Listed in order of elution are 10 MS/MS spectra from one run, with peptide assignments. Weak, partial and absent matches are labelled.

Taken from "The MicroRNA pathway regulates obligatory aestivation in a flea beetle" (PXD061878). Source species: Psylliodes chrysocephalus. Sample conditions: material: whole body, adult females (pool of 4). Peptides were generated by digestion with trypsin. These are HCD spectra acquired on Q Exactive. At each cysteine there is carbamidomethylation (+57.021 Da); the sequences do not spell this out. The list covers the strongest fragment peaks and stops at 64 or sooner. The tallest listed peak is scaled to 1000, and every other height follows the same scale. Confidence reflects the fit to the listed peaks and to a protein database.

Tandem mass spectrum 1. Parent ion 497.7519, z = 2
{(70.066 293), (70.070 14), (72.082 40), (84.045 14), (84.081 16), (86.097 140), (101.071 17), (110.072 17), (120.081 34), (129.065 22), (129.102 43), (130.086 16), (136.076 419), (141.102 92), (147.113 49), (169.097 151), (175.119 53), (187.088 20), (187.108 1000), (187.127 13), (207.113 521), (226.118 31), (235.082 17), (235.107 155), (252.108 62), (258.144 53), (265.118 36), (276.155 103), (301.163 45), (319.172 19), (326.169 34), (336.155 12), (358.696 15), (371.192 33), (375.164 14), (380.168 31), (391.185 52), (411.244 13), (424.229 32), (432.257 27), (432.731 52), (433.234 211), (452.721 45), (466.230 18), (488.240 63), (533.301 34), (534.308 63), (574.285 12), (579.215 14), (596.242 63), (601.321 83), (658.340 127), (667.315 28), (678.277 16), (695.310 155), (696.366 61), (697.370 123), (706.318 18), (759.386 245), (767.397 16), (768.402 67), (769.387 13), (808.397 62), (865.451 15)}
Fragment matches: 207.113 = a2 | 136.076 = immonium Y | 70.066 = immonium P | 759.386 = y7 | 235.107 = b2 | 86.097 = immonium L/I | 658.340 = y6 | 276.155 = y2 | 601.321 = y5 | 488.240 = prec-H2O²⁺ | 258.144 = y2-H2O | 391.185 = y3 | 147.113 = y1 | 452.721 = y8-H2O²⁺ | 301.163 = y5²⁺ | 129.102 = y1-H2O | 265.118 = int. YT | 326.169 = int. PLD | 371.192 = y7-H2O²⁺ | 84.081 = immonium K-NH3 | 130.086 = y1-NH3 | 375.164 = b4-H2O | 84.045 = immonium E-H2O | 336.155 = b3
Candidates, best first: {"AYTGPLDEK via the M+1 peak": "confident, 99%"}
Bond coverage: 6 of 8
From protein: E1 ubiquitin-activating enzyme (PSYICH_LOCUS677, A0A9P0CED6)
Protein positions: 139-147

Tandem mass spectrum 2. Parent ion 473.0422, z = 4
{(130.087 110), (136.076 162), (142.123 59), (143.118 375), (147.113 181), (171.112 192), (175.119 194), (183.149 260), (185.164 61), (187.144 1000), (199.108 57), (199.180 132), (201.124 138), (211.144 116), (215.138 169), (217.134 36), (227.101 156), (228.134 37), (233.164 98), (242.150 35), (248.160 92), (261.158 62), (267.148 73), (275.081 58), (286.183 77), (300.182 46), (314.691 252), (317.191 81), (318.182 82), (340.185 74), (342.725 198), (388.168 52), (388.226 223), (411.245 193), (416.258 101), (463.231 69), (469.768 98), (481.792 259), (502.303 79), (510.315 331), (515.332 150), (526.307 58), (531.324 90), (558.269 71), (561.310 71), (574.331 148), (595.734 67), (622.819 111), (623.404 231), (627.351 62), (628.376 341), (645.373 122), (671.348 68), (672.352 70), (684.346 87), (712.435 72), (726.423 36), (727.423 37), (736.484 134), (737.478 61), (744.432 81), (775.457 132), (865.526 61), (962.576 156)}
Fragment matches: 187.144 = a2 | 510.315 = y4 | 481.792 = y8²⁺ | 623.404 = y5 | 175.119 = y1 | 411.245 = y3 | 215.138 = b2 | 136.076 = immonium Y | 962.576 = y8 | 736.484 = y6 | 502.303 = int. PIKY | 340.185 = int. LPE | 712.435 = int. PIKYPL | 865.526 = y7
Candidates, best first: {"TIPIKYPLPEIIVVHR via the M+1 peak": "confident, 99%"}
Bond coverage: 8 of 15
From protein: Isoleucine--tRNA ligase, cytoplasmic (PSYICH_LOCUS5470, A0A9P0CJN0)
Protein positions: 840-855

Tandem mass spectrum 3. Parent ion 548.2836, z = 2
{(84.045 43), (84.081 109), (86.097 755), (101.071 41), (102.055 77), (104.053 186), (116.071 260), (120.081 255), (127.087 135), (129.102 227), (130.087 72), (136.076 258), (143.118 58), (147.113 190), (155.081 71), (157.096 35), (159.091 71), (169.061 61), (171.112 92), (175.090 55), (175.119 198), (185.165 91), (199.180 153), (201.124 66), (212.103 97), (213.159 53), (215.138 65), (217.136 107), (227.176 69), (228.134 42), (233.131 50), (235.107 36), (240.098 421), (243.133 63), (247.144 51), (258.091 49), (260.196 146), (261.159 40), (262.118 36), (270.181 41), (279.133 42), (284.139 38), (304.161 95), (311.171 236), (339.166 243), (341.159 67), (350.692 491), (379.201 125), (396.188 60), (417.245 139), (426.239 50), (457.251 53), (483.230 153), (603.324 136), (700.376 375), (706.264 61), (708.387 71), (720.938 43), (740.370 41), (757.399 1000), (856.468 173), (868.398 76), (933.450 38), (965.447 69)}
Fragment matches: 757.399 = y6 | 86.097 = immonium L/I | 350.692 = y5²⁺ | 240.098 = b3 | 700.376 = y5 | 339.166 = b4 | 311.171 = a4 | 129.102 = int. VG-CO | 175.119 = y1 | 856.468 = y7 | 417.245 = y3 | 603.324 = y4 | 127.087 = int. GP-CO | 379.201 = y6²⁺ | 212.103 = a3 | 304.161 = y2 | 171.112 = int. AV | 102.055 = immonium E | 159.091 = immonium W | 155.081 = int. GP | 341.159 = int. GPW | 215.138 = int. IE-CO | 243.133 = int. IE | 169.061 = b2 | 396.188 = b5 | 143.118 = int. AV-CO | 84.045 = immonium E-H2O | 228.134 = int. AVG | 740.370 = y6-NH3 | 284.139 = int. PW | 157.096 = int. VG
Candidates, best first: {"AN[-17.0265]AVGPWIER": "leaning, 70%"}

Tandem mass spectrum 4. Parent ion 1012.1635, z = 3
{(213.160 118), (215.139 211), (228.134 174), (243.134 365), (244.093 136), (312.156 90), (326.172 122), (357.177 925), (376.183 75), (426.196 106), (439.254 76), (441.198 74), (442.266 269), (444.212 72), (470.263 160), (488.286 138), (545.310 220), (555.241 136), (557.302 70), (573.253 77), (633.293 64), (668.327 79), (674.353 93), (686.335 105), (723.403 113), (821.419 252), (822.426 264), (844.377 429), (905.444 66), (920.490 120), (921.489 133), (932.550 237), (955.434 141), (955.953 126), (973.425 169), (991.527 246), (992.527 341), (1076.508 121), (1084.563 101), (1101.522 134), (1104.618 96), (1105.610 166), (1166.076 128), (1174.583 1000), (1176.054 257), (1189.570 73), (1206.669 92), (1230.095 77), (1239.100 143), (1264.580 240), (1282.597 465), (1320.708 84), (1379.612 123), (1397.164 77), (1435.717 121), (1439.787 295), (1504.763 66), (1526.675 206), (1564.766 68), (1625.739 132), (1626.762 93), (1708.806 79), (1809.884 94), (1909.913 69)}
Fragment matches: 1174.583 = y20²⁺ | 357.177 = b3 | 1282.597 = y22²⁺ | 844.377 = y7 | 243.134 = b2 | 442.266 = a4 | 1264.580 = y10 | 215.139 = a2 | 1526.675 = y12 | 228.134 = int. NI | 973.425 = y8 | 470.263 = b4 | 1239.100 = y21²⁺ | 244.093 = int. EN | 1101.522 = y9 | 1625.739 = y13 | 1166.076 = y20-NH3²⁺ | 1379.612 = y11 | 326.172 = int. EPV | 1076.508 = y18²⁺ | 213.160 = int. LV | 686.335 = b6 | 668.327 = b6-H2O | 1230.095 = y21-H2O²⁺ | 439.254 = int. PVEL | 376.183 = y3 | 444.212 = int. ENIS | 557.302 = b5 | 1909.913 = y16 | 633.293 = y5
Candidates, best first: {"IENISEPVELGNLVFDYKEPNEQNDK via the M+1 peak": "confident, 99%"}
Bond coverage: 16 of 25
From protein: Vitellogenin (PSYICH_LOCUS4159, A0A9P0GA57)
Protein positions: 311-336

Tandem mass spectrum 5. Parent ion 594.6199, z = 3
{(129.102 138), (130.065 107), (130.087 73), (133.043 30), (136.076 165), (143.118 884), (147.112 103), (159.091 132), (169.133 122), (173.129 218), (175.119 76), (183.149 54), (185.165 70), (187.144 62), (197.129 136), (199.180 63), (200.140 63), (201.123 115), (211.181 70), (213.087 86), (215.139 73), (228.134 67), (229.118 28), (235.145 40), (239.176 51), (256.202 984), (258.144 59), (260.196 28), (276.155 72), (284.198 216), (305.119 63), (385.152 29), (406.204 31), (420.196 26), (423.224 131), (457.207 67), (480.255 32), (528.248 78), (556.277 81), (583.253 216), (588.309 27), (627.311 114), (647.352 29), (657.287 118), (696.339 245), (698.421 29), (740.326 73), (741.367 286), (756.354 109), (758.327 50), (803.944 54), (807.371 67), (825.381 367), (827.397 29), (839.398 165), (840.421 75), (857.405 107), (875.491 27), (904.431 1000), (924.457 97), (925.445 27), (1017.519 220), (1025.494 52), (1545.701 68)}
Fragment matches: 825.381 = y6 | 696.339 = y5 | 583.253 = y4 | 839.398 = b8-H2O | 129.102 = y1-H2O | 197.129 = b2 | 423.224 = y3 | 169.133 = a2 | 657.287 = int. PPDFAE | 627.311 = b6 | 756.354 = b7 | 857.405 = b8 | 147.112 = y1 | 924.457 = y7 | 556.277 = b5 | 528.248 = int. PPDFA | 130.087 = y1-NH3 | 276.155 = y2 | 457.207 = int. PPDF | 807.371 = y6-H2O | 258.144 = y2-H2O | 1025.494 = y8 | 133.043 = immonium C(cam)
Candidates, best first: {"VPPDFAETVELCFEK via the M+1 peak": "confident, 99%"}
Bond coverage: 11 of 14
From protein: Amino acid transporter transmembrane domain-containing protein (PSYICH_LOCUS1111, A0A9P0CFM4)
Protein positions: 138-152

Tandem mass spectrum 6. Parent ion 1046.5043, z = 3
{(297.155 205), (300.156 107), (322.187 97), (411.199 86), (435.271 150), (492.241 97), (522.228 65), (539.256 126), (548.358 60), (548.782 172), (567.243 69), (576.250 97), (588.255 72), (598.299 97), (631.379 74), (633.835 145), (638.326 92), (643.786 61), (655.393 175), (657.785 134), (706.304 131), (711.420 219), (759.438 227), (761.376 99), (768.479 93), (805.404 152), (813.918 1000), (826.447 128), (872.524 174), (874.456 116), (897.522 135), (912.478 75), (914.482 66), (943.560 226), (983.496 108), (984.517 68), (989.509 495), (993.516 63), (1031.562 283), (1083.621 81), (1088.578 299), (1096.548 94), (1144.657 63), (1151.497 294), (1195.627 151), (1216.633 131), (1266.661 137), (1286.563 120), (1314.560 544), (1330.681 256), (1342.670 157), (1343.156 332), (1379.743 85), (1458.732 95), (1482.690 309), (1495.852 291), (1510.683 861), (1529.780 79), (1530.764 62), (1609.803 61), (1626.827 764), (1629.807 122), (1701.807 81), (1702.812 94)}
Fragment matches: 813.918 = y13²⁺ | 1510.683 = b13 | 1626.827 = y13 | 1314.560 = b11 | 989.509 = y7 | 1482.690 = a13 | 1088.578 = y8 | 1151.497 = b10 | 1330.681 = y10 | 711.420 = y5 | 297.155 = int. PAQ | 805.404 = y13-NH3²⁺ | 435.271 = y3 | 657.785 = b11²⁺ | 706.304 = b12²⁺ | 1216.633 = y9 | 826.447 = y6 | 539.256 = int. PAQNQ | 1286.563 = b22-NH3²⁺ | 576.250 = b10²⁺ | 322.187 = y2 | 1458.732 = y11 | 638.326 = int. PAQNQV | 411.199 = int. PAQN | 1529.780 = y12 | 567.243 = b10-H2O²⁺ | 993.516 = y16²⁺ | 1609.803 = y13-NH3 | 548.358 = y4
Candidates, best first: {"SFGTEDRETQYPVPAQNQVYDYILFR via the M+1 peak": "confident, 99%"}
Bond coverage: 15 of 25
From protein: Protein LSM14 homolog B (PSYICH_LOCUS8285, A0A9P0CWN0)
Protein positions: 57-82

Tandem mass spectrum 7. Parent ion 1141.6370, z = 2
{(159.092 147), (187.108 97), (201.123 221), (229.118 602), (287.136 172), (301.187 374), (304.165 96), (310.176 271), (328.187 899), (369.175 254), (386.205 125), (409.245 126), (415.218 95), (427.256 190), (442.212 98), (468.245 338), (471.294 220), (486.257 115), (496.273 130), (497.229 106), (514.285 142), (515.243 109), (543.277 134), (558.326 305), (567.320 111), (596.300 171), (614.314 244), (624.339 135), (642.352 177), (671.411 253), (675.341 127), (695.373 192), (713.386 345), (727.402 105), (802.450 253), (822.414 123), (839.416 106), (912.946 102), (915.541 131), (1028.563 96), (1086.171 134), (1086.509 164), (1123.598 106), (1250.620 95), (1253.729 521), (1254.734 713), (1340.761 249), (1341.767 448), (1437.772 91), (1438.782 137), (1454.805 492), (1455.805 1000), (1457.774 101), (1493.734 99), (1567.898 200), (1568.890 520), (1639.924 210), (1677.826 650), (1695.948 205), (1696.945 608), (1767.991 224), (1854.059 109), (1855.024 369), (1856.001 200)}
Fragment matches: 1455.805 = y14 isotope | 1254.734 = y12 isotope | 1696.945 = y17 isotope | 229.118 = b2 | 1253.729 = y12 | 1568.890 = y15 isotope | 1454.805 = y14 | 1341.767 = y13 isotope | 301.187 = y3 | 713.386 = b8 | 558.326 = y6 | 802.450 = y8 | 671.411 = y7 | 1340.761 = y13 | 201.123 = a2 | 471.294 = y5 | 1695.948 = y17 | 1567.898 = y15 | 695.373 = b8-H2O | 642.352 = b7 | 1438.782 = y14-NH3 isotope | 624.339 = b7-H2O | 915.541 = y9 | 386.205 = int. AINS | 567.320 = b6-H2O | 1437.772 = y14-NH3
Candidates, best first: {"EVIVSGGAINSPQLLMLSGIGPK via the M+2 peak": "leaning, 65%", "EVVISGGAINSPQLLMLSGIGPK via the M+2 peak": "doubtful, 30%"}
The order of two neighbouring residues is in doubt.

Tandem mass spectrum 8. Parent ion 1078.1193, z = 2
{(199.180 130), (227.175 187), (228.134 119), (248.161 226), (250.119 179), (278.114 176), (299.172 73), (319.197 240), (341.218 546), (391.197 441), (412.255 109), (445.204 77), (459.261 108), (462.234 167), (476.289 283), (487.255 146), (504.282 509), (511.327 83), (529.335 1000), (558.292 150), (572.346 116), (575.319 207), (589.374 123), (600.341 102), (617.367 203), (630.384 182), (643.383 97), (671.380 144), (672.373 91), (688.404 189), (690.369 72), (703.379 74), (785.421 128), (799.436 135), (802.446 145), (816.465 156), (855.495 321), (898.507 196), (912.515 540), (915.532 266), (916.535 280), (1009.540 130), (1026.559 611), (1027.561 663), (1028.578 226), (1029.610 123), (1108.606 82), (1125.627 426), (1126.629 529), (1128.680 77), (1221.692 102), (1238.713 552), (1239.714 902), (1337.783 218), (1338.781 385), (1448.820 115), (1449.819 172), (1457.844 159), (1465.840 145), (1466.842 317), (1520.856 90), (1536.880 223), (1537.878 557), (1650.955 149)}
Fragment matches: 529.335 = y5 | 1239.714 = y12 isotope | 1027.561 = y10 isotope | 1026.559 = y10 | 1537.878 = y15 isotope | 1238.713 = y12 | 341.218 = b3 | 912.515 = y9 | 1126.629 = y11 isotope | 504.282 = b4 | 391.197 = int. LNY | 1125.627 = y11 | 1338.781 = y13 isotope | 855.495 = y8 | 1466.842 = y14 isotope | 476.289 = a4 | 916.535 = b8 isotope | 915.532 = b8 | 319.197 = y3 | 248.161 = y2 | 1536.880 = y15 | 1337.783 = y13 | 617.367 = b5 | 898.507 = b8-NH3 | 688.404 = b6 | 227.175 = b2 | 630.384 = y6 | 250.119 = int. NY-CO | 278.114 = int. NY | 1449.819 = y14-NH3 isotope | 462.234 = int. NYLA | 816.465 = b7 | 487.255 = b4-NH3 | 1465.840 = y14 | 671.380 = b6-NH3 | 799.436 = b7-NH3 | 1009.540 = y10-NH3 | 199.180 = a2 | 589.374 = a5 | 228.134 = int. LN | 1448.820 = y14-NH3 | 412.255 = int. LAQV | 1221.692 = y12-NH3 | 600.341 = b5-NH3 | 511.327 = y5-H2O | 1108.606 = y11-NH3 | 299.172 = int. AQV
Candidates, best first: {"LLNYLAQVLVNGPQTPLATK via the M+2 peak": "confident, 98%"}
Bond coverage: 15 of 19
From protein: Pyruvate carboxylase (PSYICH_LOCUS11609, A0A9P0CYZ9)
Protein positions: 494-513

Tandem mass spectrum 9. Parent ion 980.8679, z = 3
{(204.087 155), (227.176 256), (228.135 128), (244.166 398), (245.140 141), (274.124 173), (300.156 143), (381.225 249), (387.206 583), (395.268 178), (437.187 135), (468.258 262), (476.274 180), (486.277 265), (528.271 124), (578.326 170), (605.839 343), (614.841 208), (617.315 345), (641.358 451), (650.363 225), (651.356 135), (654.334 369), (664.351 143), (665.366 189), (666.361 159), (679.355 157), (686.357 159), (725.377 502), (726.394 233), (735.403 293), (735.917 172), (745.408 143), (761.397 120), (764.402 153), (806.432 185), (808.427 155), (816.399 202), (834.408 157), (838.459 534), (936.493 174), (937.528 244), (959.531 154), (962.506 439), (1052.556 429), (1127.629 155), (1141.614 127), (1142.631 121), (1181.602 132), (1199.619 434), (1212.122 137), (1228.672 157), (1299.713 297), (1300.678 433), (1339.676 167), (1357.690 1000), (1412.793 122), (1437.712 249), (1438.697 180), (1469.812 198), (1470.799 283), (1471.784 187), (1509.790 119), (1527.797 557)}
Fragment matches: 1357.690 = y12 | 387.206 = b3 | 1527.797 = y14 | 838.459 = y7 | 725.377 = y6 | 641.358 = b12-H2O²⁺ | 1199.619 = y10 | 1300.678 = y11 | 1052.556 = y9 | 244.166 = y2 | 654.334 = y5 | 617.315 = b5 | 605.839 = b11-H2O²⁺ | 1299.713 = b12 | 735.403 = b14²⁺ | 1470.799 = y13 | 486.277 = b4 | 468.258 = y4 | 227.176 = b2 | 381.225 = y3 | 937.528 = y8 | 650.363 = b12²⁺ | 614.841 = b11²⁺ | 1469.812 = b14 | 274.124 = int. LC | 1339.676 = y12-H2O | 679.355 = y12²⁺ | 1228.672 = b11 | 1127.629 = b10 | 764.402 = y14²⁺ | 745.408 = b6 | 1181.602 = y10-H2O | 228.135 = int. GLG | 1412.793 = b13 | 1509.790 = y14-H2O
Candidates, best first: {"LLCVMKPATLTALGLGTFDVLAWSHPK via the M+1 peak": "confident, 99%"}
Bond coverage: 21 of 26
From protein: NADH dehydrogenase [ubiquinone] 1 alpha subcomplex subunit 11 (PSYICH_LOCUS10829, A0A9P0D1J9)
Protein positions: 23-49

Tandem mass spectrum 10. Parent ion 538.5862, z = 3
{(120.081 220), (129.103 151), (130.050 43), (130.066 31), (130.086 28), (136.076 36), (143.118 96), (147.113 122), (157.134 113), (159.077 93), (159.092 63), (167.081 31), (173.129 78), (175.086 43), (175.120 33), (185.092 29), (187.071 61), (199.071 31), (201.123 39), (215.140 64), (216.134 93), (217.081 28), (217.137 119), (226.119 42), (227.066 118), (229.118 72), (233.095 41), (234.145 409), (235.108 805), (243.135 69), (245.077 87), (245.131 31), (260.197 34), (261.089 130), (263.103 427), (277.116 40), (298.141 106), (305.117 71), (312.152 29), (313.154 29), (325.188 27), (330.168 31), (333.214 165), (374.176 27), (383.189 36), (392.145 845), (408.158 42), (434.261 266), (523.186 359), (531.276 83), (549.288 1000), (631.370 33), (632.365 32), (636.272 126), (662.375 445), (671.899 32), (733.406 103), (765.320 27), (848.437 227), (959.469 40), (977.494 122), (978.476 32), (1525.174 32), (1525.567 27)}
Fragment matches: 549.288 = y5 | 392.145 = b3 | 235.108 = a2 | 662.375 = y6 | 263.103 = b2 | 234.145 = y2 | 523.186 = b4 | 434.261 = y4 | 848.437 = y8 | 120.081 = immonium F | 333.214 = y3 | 129.103 = y1-H2O | 261.089 = int. EM | 636.272 = b5 | 147.113 = y1 | 217.137 = int. MI-CO | 227.066 = int. ED-H2O | 733.406 = y7 | 159.077 = int. DA-CO | 216.134 = y2-H2O | 245.077 = int. ED | 531.276 = y5-H2O | 173.129 = int. TV-CO | 229.118 = int. ID | 243.135 = int. IE | 215.140 = int. IE-CO | 187.071 = int. DA | 408.158 = int. FEM | 233.095 = int. EM-CO | 959.469 = y9-H2O | 277.116 = int. FE | 201.123 = int. TV | 245.131 = int. MI | 199.071 = int. DT-H2O | 330.168 = int. IDT | 217.081 = int. DT | 130.086 = y1-NH3 | 374.176 = int. EMI | 765.320 = b6
Candidates, best first: {"DFEMIEDAIDTVSK via the M+1 peak": "confident, 99%"}
Bond coverage: 12 of 13
From protein: Mitochondrial proton/calcium exchanger protein (PSYICH_LOCUS748, A0A9P0CIM1)
Protein positions: 512-525